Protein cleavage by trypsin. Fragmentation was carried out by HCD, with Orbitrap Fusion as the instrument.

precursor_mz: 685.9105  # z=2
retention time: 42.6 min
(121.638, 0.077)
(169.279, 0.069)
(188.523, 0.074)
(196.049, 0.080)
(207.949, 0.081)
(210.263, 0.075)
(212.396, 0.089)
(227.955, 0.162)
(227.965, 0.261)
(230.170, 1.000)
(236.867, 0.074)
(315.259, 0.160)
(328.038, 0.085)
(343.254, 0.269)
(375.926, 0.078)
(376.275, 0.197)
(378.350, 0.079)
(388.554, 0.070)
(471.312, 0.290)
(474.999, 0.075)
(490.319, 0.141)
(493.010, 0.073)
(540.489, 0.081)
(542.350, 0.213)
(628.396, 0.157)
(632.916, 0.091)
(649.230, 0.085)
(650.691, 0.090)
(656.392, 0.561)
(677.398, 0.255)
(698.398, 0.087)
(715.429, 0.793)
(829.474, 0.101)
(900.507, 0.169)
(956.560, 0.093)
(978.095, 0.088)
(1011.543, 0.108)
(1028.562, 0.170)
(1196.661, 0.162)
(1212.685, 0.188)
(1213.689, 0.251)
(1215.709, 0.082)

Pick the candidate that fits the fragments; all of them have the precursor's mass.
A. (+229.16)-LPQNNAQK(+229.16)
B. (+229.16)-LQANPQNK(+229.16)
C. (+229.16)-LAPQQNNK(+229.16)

Best fit: B
Number of matched b and y ions: 3 for A, 10 for B and 4 for C.

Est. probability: 0.99
Peak identities: whole tag at 230.170 | y4 at 715.429 | b4 at 656.392 | b2 at 471.312 | b1 at 343.254 | parent-NH3++ at 677.398 | b3 at 542.350 | y1 at 376.275 | y7 at 1028.562 | y6 at 900.507 | a1 at 315.259 | a4 at 628.396 | y2 at 490.319 | y7-NH3 at 1011.543 | y5 at 829.474 | y4-NH3 at 698.398